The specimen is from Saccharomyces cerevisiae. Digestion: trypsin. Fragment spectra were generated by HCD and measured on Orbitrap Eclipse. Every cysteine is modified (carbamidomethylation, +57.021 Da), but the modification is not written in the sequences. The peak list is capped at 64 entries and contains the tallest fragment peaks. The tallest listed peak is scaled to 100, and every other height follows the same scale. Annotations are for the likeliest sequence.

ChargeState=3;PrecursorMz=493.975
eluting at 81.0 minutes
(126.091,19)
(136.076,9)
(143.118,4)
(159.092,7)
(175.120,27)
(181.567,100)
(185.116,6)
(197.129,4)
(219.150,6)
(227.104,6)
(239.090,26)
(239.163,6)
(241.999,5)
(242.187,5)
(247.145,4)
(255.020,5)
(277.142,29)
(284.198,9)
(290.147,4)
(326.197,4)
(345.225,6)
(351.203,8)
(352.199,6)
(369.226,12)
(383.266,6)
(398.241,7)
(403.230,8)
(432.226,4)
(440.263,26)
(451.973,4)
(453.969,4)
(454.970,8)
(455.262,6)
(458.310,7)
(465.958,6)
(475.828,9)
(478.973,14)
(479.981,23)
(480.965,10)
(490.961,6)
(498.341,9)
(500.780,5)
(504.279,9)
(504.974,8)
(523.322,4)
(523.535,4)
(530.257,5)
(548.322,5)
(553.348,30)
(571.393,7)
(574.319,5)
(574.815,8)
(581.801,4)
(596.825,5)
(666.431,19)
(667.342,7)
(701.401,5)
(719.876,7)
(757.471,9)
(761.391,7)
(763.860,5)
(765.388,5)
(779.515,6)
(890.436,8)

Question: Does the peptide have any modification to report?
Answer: Yes. On the peptide: acetylation on K6.

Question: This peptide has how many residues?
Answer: 13 residues.

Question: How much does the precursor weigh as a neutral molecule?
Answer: 1478.903 Da, obtained as 3 × (m/z − 1.00728).

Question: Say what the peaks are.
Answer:
| m/z | ion |
|---|---|
| 175.120 | y1 |
| 369.226 | y3 |
| 185.116 | y3(2+) |
| 440.263 | y4 |
| 553.348 | y5 |
| 666.431 | y6 |
| 779.515 | y7 |
| 247.145 | b2 |
| 701.401 | b6 |
| 351.203 | b6(2+) |
| 352.199 | y3-NH3 |
| 219.150 | a2 |
| 398.241 | internal INK[+42.0106] |
| 455.262 | internal GINK[+42.0106] |
| 126.091 | immonium K(ac)-NH3 |
| 143.118 | immonium K(ac) |

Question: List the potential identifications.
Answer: FVGINK[+42.0106]LILAPPR
Certainty: 0.99

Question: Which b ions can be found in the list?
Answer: b2 and b6.

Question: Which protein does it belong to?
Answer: Protein arginine N-methyltransferase HSL7 (HSL7, P38274), residues 135 to 147.

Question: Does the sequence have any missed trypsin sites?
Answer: Missed sites: 0.